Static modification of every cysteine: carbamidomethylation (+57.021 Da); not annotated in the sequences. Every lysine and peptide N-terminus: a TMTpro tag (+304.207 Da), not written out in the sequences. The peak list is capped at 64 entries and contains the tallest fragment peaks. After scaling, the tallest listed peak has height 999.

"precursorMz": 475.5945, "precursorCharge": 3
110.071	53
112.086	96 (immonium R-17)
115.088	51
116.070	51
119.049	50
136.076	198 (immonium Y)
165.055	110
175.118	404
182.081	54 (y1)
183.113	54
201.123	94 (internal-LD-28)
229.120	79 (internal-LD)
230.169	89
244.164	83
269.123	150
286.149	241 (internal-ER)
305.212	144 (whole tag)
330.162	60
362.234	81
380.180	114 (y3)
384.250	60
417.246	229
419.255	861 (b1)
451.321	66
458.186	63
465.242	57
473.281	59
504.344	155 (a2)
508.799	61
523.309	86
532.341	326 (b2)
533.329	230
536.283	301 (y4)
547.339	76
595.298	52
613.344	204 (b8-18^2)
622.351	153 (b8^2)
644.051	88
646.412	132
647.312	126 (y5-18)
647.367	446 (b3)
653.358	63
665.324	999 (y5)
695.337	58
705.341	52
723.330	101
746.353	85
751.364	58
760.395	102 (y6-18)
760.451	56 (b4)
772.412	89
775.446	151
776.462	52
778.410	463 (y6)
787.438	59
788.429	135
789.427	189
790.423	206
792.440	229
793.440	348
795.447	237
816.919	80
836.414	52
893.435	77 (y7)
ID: NLDIERPTY - near certain
Theoretical neutral mass: 1423.7632 Da
Precursor mass error: -1.1 ppm
Backbone bonds with an ion: 7 of 8
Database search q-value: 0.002
Precursor neutral mass: 1423.762 Da
Peptide ends: one end was not made by the enzyme

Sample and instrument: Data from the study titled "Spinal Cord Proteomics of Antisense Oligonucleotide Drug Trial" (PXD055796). Origin (species): Homo sapiens. Digestion was done with trypsin. Measured on Orbitrap Astral (HCD).